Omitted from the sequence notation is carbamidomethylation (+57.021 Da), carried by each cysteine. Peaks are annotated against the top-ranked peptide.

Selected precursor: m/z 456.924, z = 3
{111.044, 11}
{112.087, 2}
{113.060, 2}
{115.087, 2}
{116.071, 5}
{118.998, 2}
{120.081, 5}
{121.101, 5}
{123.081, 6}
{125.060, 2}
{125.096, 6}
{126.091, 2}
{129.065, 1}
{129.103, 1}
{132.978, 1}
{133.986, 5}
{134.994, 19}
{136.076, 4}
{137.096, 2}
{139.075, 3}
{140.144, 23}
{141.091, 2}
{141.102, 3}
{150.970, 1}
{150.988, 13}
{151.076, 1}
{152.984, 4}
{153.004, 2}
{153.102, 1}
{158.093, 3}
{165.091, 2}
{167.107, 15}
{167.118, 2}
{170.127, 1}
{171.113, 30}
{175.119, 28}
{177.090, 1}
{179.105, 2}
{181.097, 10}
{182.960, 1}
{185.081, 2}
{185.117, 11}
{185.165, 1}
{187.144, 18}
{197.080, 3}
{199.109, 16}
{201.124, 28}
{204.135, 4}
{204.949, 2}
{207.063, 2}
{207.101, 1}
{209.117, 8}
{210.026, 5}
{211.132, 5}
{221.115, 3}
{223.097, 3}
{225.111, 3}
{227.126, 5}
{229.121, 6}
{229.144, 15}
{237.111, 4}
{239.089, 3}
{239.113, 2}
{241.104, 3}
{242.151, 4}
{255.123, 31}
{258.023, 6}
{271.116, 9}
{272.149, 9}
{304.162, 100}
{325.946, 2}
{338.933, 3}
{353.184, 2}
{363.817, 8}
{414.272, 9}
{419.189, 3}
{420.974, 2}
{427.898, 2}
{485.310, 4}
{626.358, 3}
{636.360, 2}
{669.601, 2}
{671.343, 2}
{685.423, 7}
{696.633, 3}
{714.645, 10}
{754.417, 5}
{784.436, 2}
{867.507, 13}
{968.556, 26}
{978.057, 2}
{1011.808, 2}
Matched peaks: immonium R-NH3 112.087; y1-NH3 158.093; a2 171.113; y1 175.119; b2-H2O 181.097; b2 199.109; y2 304.162; y3 419.189; y10 2+ 636.360; y5-NH3 671.343; y6-NH3 784.436
Match: PTIQQLIRDER (0.95)
Elemental formula: C58H101N19O19
Neutral mass: 1367.750 Da

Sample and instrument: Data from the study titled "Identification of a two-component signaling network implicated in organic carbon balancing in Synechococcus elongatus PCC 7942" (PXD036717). Species: Synechococcus elongatus PCC 7942 = FACHB-805. Sample details: strain: PCC 7942; material: cells; genotype: sucrose export strain (CscB-SPS); extract: streptavidin-enriched biotinylated proteins; comparison: CikB-APEX2 bait versus parent strain without fusion. Enzyme: trypsin. Instrument of acquisition: Q Exactive. The peak lists were processed by MaxQuant, which moves fragments of known charge to their 1+ m/z.